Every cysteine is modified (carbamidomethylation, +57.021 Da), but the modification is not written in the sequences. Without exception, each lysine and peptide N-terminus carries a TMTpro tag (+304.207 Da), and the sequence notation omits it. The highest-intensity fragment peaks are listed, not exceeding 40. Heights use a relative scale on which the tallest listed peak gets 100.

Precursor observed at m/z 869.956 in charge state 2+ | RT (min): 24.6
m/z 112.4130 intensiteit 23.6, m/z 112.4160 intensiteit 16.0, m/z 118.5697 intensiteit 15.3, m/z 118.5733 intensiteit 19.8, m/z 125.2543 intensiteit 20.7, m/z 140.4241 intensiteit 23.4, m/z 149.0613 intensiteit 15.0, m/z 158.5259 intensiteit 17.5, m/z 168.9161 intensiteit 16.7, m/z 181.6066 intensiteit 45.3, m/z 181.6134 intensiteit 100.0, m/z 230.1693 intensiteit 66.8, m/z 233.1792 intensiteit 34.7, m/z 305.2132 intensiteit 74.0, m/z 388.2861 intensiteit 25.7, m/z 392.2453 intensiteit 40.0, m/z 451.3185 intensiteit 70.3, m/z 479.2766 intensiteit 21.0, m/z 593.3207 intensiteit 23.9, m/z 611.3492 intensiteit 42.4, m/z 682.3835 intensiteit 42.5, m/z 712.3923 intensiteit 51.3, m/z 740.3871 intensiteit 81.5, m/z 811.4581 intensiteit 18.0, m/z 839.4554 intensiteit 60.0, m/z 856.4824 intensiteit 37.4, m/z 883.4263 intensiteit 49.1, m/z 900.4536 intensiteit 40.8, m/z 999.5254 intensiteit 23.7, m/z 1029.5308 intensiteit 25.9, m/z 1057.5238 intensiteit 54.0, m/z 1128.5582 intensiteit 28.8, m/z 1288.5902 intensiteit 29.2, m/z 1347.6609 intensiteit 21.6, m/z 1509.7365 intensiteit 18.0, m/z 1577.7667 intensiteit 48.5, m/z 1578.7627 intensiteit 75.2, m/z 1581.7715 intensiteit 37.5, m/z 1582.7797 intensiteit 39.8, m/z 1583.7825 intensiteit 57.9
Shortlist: {"SSGGFVW[+31.9898]ACK": 0.90}
Mods: dioxidation on W7 | Molecular formula: C65[13C]14H121N15[15N]4O22S | Calculated mass: 1737.9005 Da | Protein's organism: Homo sapiens | Neutral mass: 1737.897 Da | Residues whose order the peaks leave open: none
Assigned peaks:
m/z 112.4130 intensiteit 23.6 ?, m/z 112.4160 intensiteit 16.0 ?, m/z 118.5697 intensiteit 15.3 ?, m/z 118.5733 intensiteit 19.8 ?, m/z 125.2543 intensiteit 20.7 ?, m/z 140.4241 intensiteit 23.4 ?, m/z 149.0613 intensiteit 15.0 ?, m/z 158.5259 intensiteit 17.5 ?, m/z 168.9161 intensiteit 16.7 ?, m/z 181.6066 intensiteit 45.3 ?, m/z 181.6134 intensiteit 100.0 ?, m/z 230.1693 intensiteit 66.8 ?, m/z 233.1792 intensiteit 34.7 ?, m/z 305.2132 intensiteit 74.0 whole tag, m/z 388.2861 intensiteit 25.7 ?, m/z 392.2453 intensiteit 40.0 b1+, m/z 451.3185 intensiteit 70.3 y1+, m/z 479.2766 intensiteit 21.0 b2+, m/z 593.3207 intensiteit 23.9 b4+, m/z 611.3492 intensiteit 42.4 y2+, m/z 682.3835 intensiteit 42.5 y3+, m/z 712.3923 intensiteit 51.3 a5+, m/z 740.3871 intensiteit 81.5 b5+, m/z 811.4581 intensiteit 18.0 a6+, m/z 839.4554 intensiteit 60.0 b6+, m/z 856.4824 intensiteit 37.4 ?, m/z 883.4263 intensiteit 49.1 y4-NH3+, m/z 900.4536 intensiteit 40.8 y4+, m/z 999.5254 intensiteit 23.7 y5+, m/z 1029.5308 intensiteit 25.9 a7+, m/z 1057.5238 intensiteit 54.0 b7+, m/z 1128.5582 intensiteit 28.8 b8+, m/z 1288.5902 intensiteit 29.2 b9+, m/z 1347.6609 intensiteit 21.6 y9+, m/z 1509.7365 intensiteit 18.0 ?, m/z 1577.7667 intensiteit 48.5 ?, m/z 1578.7627 intensiteit 75.2 ?, m/z 1581.7715 intensiteit 37.5 ?, m/z 1582.7797 intensiteit 39.8 ?, m/z 1583.7825 intensiteit 57.9 ?

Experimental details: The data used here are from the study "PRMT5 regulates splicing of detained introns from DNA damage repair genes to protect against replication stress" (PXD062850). The analysed material came from Homo sapiens. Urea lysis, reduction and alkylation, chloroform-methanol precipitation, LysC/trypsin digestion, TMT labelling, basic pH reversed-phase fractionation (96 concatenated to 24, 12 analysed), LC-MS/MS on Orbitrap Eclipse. The sample: material: Merkel cell carcinoma cells. Protease for the digest: trypsin. For these measurements the instrument was Orbitrap Eclipse and fragmentation was done by HCD.